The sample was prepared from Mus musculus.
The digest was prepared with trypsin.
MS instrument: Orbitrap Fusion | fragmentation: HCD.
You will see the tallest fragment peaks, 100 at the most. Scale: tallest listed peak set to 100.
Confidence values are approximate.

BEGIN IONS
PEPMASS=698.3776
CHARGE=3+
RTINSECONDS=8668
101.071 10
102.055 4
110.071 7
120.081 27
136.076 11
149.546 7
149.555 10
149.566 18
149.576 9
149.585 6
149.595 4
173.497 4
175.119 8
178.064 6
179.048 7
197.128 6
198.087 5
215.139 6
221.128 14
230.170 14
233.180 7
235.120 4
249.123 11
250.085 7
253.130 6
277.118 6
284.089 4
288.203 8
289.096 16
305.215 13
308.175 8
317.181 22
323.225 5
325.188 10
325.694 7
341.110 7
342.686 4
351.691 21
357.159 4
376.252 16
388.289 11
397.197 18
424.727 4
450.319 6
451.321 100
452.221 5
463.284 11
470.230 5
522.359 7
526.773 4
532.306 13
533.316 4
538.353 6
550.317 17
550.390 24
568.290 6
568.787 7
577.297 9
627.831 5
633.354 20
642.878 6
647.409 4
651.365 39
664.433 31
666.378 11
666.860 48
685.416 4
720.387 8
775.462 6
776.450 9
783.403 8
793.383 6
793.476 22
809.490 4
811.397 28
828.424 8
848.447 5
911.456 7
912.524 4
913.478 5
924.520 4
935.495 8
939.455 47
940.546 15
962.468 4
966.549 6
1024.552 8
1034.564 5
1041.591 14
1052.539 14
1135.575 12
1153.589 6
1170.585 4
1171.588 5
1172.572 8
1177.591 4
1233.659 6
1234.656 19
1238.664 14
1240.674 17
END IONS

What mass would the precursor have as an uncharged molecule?
2092.111 Da, found by subtracting 1.00728 from the m/z and multiplying the difference by 3.

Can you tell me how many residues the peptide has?
13 residues in total.

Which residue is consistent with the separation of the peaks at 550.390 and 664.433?
Here the gap is 114.043, a match for asparagine (N) with its residue mass of 114.043.

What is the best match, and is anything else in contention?
  [+304.2071]-ASSTC[+57.0215]QLTFENVK[+304.2071]	99%

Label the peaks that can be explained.
y1 = 451.321, b6 = 939.455, b4 = 651.365, y3 = 664.433, b5 = 811.397, imm. F = 120.081, y2 = 550.390, y4 = 793.476, b4-H2O = 633.354, b3 = 550.317, b1 = 376.252, int C[+57.0215]Q = 289.096, y5 = 940.546, int TF-CO = 221.128, y6 = 1041.591, b7 = 1052.539, b3-H2O = 532.306, tag ion = 305.215, b8-H2O = 1135.575, b2 = 463.284, int TF = 249.123, imm. Q = 101.071, y4-NH3 = 776.450, a5 = 783.403, a6 = 911.456, b5-H2O = 793.383, int FE = 277.118, y4-H2O = 775.462, b8 = 1153.589, int LT = 215.139, int LT-H2O = 197.128, imm. E = 102.055, y3-NH3 = 647.409

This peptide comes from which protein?
Short/branched chain specific acyl-CoA dehydrogenase, mitochondrial (Acadsb, Q9DBL1), residues 257 to 269.

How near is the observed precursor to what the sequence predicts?
Error -0.5 ppm vs. calculated m/z 698.3779.